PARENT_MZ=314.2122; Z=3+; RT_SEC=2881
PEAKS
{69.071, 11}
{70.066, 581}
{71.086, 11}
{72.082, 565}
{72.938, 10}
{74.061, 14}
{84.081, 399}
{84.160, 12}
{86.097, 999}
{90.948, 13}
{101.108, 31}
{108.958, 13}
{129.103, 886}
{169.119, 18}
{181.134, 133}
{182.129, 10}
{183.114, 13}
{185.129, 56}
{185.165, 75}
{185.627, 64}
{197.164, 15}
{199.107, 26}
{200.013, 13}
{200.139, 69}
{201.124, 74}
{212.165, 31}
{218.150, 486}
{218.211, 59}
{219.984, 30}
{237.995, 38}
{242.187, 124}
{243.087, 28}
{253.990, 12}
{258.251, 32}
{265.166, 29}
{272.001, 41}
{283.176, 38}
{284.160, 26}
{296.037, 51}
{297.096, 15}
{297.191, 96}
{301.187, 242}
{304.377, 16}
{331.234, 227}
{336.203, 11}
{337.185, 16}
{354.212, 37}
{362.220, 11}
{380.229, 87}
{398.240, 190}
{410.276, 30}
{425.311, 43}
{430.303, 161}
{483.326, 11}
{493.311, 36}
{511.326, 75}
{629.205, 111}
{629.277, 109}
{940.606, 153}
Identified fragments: {"70.066": "imm. P", "72.082": "imm. V", "74.061": "imm. T", "84.081": "imm. K-NH3", "86.097": "imm. L/I", "101.108": "a1", "182.129": "b2-H2O", "183.114": "b2-NH3", "199.107": "internal TP", "200.139": "b2", "201.124": "y2-NH3", "218.150": "y2", "242.187": "internal LK", "283.176": "b3-H2O", "284.160": "b3-NH3", "301.187": "b3", "331.234": "y3", "380.229": "b4-H2O", "398.240": "b4", "430.303": "y4", "483.326": "a5", "493.311": "b5-H2O", "511.326": "b5"}
Putative peptide: KATPLVLKA [99%]
Mods: none
Elemental formula: C44H81N11O11
Monoisotopic mass: 939.6117 Da
Mass error: +3.3 ppm
Explained intensity: 66%
Measured neutral mass: 939.615 Da

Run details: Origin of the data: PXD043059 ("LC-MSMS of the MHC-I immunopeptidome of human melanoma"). The sample derives from Homo sapiens. Conditions of this sample: extract: MHC class I immunoprecipitated peptides. Take into account that no protease digestion was applied to these peptides. Analysis was carried out on orbitrap.